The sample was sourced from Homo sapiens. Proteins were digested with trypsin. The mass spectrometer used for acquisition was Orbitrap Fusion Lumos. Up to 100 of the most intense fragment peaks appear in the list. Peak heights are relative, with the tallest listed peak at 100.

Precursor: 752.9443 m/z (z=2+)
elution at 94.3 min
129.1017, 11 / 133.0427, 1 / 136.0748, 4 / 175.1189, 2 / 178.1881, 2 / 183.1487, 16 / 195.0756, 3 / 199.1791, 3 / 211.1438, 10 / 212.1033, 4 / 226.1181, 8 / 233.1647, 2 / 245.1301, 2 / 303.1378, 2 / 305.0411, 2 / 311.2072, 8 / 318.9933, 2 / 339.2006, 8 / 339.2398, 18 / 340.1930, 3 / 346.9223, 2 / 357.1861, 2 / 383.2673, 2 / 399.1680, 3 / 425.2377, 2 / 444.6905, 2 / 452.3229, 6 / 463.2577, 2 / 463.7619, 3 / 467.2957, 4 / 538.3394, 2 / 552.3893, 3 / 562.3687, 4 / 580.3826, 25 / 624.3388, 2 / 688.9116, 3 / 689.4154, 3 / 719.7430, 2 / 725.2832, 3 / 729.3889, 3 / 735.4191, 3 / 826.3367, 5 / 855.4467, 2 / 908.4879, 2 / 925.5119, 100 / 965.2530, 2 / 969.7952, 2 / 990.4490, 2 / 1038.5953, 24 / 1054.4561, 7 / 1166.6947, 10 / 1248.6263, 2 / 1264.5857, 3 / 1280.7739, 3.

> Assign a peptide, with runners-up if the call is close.
GAPIKIPVGPETLGR
P(correct): 99%

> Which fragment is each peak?
925.5119 [y9]; 580.3826 [b6]; 1038.5953 [y10]; 339.2398 [int(PIK)]; 183.1487 [int(PI-CO)]; 1166.6947 [y11]; 211.1438 [int(PI)]; 339.2006 [b4]; 311.2072 [a4]; 226.1181 [b3]; 452.3229 [int(PIKI)]; 467.2957 [b5]; 562.3687 [b6-H2O]; 689.4154 [y13++ isotope]; 552.3893 [a6]; 729.3889 [y7]; 688.9116 [y13++]; 908.4879 [y9-NH3]; 463.2577 [y9++]; 175.1189 [y1]